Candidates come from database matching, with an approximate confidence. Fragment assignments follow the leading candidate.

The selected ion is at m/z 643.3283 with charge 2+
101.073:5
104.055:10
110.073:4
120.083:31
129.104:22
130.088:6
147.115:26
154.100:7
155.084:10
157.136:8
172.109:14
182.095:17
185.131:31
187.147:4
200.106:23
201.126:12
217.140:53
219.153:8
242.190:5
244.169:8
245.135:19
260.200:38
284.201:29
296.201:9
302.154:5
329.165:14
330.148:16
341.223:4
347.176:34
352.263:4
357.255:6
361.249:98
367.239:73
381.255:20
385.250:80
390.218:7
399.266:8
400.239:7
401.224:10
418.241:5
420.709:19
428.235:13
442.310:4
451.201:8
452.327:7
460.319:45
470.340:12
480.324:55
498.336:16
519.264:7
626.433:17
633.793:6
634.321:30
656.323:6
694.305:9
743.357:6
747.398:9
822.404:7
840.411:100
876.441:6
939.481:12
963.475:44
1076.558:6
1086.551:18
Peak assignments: 147.12 y1+; 390.22 y3+; 519.26 y4+; 656.32 y5+; 743.36 y6+; 840.41 y7+; 420.71 y7++; 939.48 y8+; 1086.55 y9+; 200.11 b2+; 347.18 b3+; 129.10 y1-H2O+; 130.09 y1-NH3+; 822.40 y7-H2O+; 182.10 b2-H2O+; 329.17 b3-H2O+; 330.15 b3-NH3+; 428.24 b4-H2O+; 101.07 a1+; 172.11 a2+; 634.32 prec-H2O++; 451.20 int PSHE; 694.31 int PSHEGW; 110.07 immonium H; 120.08 immonium F
What it could be:
1. QAFVPSHEGWK (confidence 99%)
PTMs: none | Chemical formula: C60H84N16O16 | Matched intensity: 36% | Bonds covered: 8 of 10 | Precursor neutral mass: 1284.642 Da

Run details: Recorded for this sample: material: bacterial cells; medium: meat simulation medium; time: exponential growth phase. Protease for the digest: trypsin. The measurements used Q Exactive HF-X as the mass spectrometer and HCD for fragmentation.